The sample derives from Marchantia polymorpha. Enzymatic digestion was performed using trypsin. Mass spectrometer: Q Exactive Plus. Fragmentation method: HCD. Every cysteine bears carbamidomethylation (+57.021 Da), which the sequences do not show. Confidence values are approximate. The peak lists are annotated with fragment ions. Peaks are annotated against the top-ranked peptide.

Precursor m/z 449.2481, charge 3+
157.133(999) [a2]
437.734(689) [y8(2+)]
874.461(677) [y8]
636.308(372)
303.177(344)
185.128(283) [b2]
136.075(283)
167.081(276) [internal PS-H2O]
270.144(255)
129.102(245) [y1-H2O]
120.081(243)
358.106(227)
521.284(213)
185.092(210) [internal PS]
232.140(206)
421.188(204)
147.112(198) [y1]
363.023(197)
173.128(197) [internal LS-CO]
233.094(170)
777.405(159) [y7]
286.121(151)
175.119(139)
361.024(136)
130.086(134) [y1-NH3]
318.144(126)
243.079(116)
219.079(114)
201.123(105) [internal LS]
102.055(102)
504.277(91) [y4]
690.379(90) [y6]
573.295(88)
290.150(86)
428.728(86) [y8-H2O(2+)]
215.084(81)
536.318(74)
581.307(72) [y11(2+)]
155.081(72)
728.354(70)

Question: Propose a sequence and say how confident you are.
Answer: ALSSIPSSVDNKK
Certainty: firm, 99%
Competing matches: none

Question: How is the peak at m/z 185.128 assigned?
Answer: The peak at m/z 185.128 is assigned to b2, which represents the first 2 residues (AL), charge 1+.

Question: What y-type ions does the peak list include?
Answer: y1, y4, y6, y7, y8 and y11.